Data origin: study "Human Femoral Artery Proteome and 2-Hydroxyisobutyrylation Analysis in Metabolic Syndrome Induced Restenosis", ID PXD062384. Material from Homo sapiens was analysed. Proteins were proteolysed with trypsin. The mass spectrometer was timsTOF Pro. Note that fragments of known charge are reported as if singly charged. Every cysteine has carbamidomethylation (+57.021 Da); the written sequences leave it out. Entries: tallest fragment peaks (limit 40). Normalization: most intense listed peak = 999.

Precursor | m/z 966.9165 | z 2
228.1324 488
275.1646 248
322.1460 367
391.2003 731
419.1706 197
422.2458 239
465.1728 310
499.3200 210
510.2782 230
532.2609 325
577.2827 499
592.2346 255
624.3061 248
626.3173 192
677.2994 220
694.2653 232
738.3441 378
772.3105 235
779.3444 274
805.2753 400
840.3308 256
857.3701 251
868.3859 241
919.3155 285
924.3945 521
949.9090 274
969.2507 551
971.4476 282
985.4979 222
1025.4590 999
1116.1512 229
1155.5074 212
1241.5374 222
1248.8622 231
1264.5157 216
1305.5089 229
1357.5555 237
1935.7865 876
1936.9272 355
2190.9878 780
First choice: INYWDSETGENDSFAGK
Chance of being right: 0.99
Modifications: none
Chemical formula: C84H117N21O32
Explained intensity: 33%
Bond coverage: 10 of 16
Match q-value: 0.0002
Protein's organism: Homo sapiens
Observed mass: 1931.818 Da
Cleavage: one end was not made by the enzyme
Order not fixed by the main ion series: I1-N2, G9-E10, D12-S13, F14-K17
Fragment ions: b2 228.1324; b3 391.2003; y4 422.2458; b4 577.2827; y6 624.3061; y7 738.3441; b6 779.3444; y9 924.3945; y10 1025.4590; y12 1241.5374